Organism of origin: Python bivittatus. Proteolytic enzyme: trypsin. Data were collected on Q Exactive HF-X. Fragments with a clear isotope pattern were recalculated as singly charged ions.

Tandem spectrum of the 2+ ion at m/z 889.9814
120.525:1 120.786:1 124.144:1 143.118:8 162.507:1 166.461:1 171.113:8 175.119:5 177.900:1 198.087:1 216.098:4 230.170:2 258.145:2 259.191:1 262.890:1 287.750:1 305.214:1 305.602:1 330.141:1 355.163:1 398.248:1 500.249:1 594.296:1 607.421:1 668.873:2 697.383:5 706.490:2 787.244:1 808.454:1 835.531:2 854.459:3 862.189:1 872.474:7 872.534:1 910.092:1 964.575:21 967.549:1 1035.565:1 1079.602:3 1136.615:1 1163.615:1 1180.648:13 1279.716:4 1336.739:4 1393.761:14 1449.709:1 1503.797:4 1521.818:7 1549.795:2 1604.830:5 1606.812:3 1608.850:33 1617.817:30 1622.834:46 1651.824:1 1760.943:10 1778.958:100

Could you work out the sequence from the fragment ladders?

For precursor m/z 889.9814 and charge 2+: neutral mass 1777.948 Da.

y ions read from the C-terminal end; the starting point is water plus a proton (19.018):
y1 175.119: +156.101 = R
y2 607.421: +432.302 = K(+304.21)
y3 706.490: +99.069 = V
y4 835.531: +129.041 = E
y5 964.575: +129.044 = E
y6 1079.602: +115.027 = D
y7 1180.648: +101.046 = T
y8 1279.716: +99.068 = V
y9 1336.739: +57.023 = G
y10 1393.761: +57.022 = G
y11 1521.818: +128.057 = Q
y12 1608.850: +87.032 = S
Delta (MH+ - last y): 170.11 = a gap that could be A + V, or G + L/I

Beginning at a proton (1.007), read the b ions from the N-terminus:
b2 171.113: +170.106 = a gap that could be A + V, or G + L/I
b3 258.145: +87.032 = S
b(n) 500.249: +242.104 = a gap that could be N + Q
b(n) 1604.830: +1104.581 = an unassigned stretch
From the end of the b ladder to the whole peptide (MH+, less water): 156.11 = R

From these steps alone: <170.106>SQGGVTDEEVK[TMTpro]R.

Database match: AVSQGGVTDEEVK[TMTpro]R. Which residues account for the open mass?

AV accounts for the 170.106 gap (calc. 170.106).
Calculated mass 1777.949 Da; observed 1777.948 Da.

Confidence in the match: very strong, 99%
Annotated peaks:
- 143.118: a2
- 171.113: b2
- 175.119: y1
- 258.145: b3
- 305.214: whole tag
- 330.141: int. SQGG
- 500.249: b6
- 607.421: y2
- 668.873: y9(2+)
- 697.383: y10(2+)
- 706.490: y3
- 835.531: y4
- 854.459: y13(2+)
- 964.575: y5
- 1079.602: y6
- 1163.615: y7-NH3
- 1180.648: y7
- 1279.716: y8
- 1336.739: y9
- 1393.761: y10
- 1503.797: y11-H2O
- 1521.818: y11
- 1604.830: b13
- 1608.850: y12
- 1778.958: p